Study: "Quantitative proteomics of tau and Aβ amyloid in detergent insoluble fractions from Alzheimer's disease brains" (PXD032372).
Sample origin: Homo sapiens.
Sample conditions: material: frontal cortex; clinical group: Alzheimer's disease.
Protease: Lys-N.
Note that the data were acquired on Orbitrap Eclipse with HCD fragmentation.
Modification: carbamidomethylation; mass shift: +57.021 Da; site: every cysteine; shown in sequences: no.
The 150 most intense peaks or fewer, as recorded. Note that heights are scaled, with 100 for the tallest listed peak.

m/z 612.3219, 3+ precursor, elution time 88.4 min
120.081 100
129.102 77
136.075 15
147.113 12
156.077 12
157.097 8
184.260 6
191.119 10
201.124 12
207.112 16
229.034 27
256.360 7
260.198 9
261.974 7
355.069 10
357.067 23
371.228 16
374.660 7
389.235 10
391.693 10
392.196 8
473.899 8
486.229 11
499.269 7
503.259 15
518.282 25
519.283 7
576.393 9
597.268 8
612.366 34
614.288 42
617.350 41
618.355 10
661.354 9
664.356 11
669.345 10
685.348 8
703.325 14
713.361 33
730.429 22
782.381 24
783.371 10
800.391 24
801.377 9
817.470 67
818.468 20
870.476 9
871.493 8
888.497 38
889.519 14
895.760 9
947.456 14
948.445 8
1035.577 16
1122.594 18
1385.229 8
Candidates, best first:
1. KQNDQVSFASLVEELK	very high, 99%
Modified residues: none
Formula: C80H131N21O28
Precursor error: -1.8 ppm
Share of listed intensity explained: 69%
Backbone bonds with an ion: 12 of 15
Source protein: Kinectin (KTN1, Q86UP2)
Protein positions: 785-800
Species: Homo sapiens
Precursor neutral mass: 1833.944 Da
Annotated peaks:
  120.08 b2-H2O++
  129.10 y1-H2O+
  147.11 y1+
  201.12 internal SL
  260.20 y2+
  371.23 y3-H2O+
  389.24 y3+
  391.69 b7-H2O++
  392.20 b7-H2O++ isotope
  486.23 b4+
  518.28 y4+
  519.28 y4+ isotope
  597.27 b5-NH3+
  614.29 b5+
  617.35 y5+
  618.36 y5+ isotope
  713.36 b6+
  730.43 y6+
  782.38 b7-H2O+
  783.37 b7-NH3+
  800.39 b7+
  817.47 y7+
  818.47 y7+ isotope
  870.48 y8-H2O+
  871.49 y8-NH3+
  888.50 y8+
  947.46 b8+
  1035.58 y9+
  1122.59 y10+